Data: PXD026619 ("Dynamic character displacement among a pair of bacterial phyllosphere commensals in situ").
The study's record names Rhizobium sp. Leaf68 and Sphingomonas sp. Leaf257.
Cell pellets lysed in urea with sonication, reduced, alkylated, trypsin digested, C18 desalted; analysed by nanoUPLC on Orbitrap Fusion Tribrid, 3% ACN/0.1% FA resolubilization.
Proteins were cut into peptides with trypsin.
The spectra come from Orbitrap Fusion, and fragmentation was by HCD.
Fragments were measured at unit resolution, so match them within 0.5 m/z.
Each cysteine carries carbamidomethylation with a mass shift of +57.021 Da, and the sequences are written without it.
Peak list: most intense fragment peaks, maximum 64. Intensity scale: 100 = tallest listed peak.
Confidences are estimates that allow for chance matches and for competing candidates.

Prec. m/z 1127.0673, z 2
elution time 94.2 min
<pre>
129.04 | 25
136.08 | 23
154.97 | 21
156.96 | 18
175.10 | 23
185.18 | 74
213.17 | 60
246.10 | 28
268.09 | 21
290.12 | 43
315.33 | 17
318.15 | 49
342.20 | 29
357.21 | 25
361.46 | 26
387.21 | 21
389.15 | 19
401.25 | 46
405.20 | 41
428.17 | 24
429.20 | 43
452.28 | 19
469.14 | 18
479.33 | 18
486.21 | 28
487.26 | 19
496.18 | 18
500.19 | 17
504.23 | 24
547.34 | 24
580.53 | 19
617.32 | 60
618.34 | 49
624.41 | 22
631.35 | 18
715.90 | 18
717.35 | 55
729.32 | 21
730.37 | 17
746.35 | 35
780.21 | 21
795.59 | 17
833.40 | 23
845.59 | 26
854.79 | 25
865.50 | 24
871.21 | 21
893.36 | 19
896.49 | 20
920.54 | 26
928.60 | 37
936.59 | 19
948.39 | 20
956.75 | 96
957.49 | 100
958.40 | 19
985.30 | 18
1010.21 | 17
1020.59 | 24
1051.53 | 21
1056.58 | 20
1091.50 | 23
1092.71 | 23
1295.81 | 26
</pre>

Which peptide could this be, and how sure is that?
IVEPGYSVLGFATSDVAGEDVK, probability 99%

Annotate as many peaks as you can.
246.10 -> y2 +VK, 361.46 -> y3 +D, 547.34 -> y5 +GE, 717.35 -> y7 +VA, 1020.59 -> y10 +TSD, 1091.50 -> y11 +A, 1295.81 -> y13 +GF, 956.75 -> y19++, 213.17 -> b2 +IV, 342.20 -> b3 +E, 496.18 -> b5 +PG, 746.35 -> b7 +YS, 845.59 -> b8 +V, 129.04 -> y1-H2O, 185.18 -> a2, 631.35 -> a6, 136.08 -> imm. Y

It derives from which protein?
SIS domain-containing protein (HKX05_01985, A0ABX1UD73, Sphingomonas sanguinis), residues 258 to 279; number of other genes with the same peptide: 5.